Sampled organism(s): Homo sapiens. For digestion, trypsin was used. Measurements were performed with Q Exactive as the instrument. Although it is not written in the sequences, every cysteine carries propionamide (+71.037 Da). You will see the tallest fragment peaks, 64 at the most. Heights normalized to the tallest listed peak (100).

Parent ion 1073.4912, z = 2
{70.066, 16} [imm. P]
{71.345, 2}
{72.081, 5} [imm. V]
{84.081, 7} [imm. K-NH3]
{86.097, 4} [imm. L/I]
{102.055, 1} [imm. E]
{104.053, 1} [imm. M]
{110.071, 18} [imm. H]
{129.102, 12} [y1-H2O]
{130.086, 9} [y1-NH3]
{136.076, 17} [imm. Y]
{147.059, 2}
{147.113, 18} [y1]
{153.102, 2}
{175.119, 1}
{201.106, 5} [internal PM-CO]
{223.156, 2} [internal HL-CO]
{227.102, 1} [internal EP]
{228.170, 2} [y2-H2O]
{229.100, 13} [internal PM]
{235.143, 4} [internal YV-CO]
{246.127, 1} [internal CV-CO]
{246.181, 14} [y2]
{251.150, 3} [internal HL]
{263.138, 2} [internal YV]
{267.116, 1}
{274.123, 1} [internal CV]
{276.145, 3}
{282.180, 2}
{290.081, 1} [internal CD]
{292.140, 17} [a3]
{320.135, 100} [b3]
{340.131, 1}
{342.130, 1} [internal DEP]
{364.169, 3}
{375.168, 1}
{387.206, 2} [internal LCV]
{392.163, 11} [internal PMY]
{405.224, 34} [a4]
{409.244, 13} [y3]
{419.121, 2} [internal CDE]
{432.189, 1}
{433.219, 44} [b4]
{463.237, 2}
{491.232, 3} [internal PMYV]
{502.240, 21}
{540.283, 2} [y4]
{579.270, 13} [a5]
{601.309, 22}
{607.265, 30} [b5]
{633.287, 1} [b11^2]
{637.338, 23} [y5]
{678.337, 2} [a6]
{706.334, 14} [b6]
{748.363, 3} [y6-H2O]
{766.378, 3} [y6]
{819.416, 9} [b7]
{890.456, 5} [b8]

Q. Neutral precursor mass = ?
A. Subtract 1.00728 from the m/z and multiply the result by 2: 2144.968 Da.

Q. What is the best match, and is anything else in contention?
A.
1. (pyro)-QAHLCVLASNCDEPMYVK, high, 99%

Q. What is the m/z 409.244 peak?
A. Ion: y3. m/z: 409.244. Corresponds to the last 3 residues (YVK), charge 1+.

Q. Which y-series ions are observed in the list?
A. y1, y2, y3, y4, y5 and y6.